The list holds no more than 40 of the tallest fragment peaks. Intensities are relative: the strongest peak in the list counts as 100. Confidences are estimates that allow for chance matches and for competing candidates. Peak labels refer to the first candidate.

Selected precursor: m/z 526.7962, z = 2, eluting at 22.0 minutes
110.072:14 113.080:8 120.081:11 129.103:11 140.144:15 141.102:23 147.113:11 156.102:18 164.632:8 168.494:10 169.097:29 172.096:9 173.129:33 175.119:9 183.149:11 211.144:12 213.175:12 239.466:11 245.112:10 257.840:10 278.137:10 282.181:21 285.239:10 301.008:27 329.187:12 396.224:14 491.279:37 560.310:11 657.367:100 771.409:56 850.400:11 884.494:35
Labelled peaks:
141.10 → a2
169.10 → b2
175.12 → y1
183.15 → int(PL-CO)
211.14 → int(PL)
282.18 → b3
329.19 → y5++
396.22 → b4
491.28 → y8++
560.31 → y4
657.37 → y5
771.41 → y6
884.49 → y7
Hits:
1. APLNPK[Lactyl]ANR	fairly high, 90%
Elemental formula: C45H77N15O14; Explained intensity: 60%; Cleavages seen: 6 of 8; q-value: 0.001; Neutral mass: 1051.578 Da; Peptide ends: one end was not made by the enzyme; Order not shown by the fragments: K6-N8

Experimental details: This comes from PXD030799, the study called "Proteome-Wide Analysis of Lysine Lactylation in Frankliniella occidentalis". The sample was taken from Frankliniella sp. BIOUG14947-G11. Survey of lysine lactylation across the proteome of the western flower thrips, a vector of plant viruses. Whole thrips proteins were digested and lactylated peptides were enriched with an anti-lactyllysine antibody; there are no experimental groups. Whole thrips ground in liquid nitrogen, urea lysis, TCA precipitation, trypsin digestion, anti-L-lactyllysine antibody immunoaffinity enrichment; nanoLC reversed-phase C18, 60 min gradient, Orbitrap data-dependent MS/MS (HCD). Conditions of this sample: material: whole insect; extract: anti-lactyllysine immunoaffinity enrichment. Proteolysis was carried out with trypsin. Note that the data were acquired on Q Exactive HF with HCD fragmentation.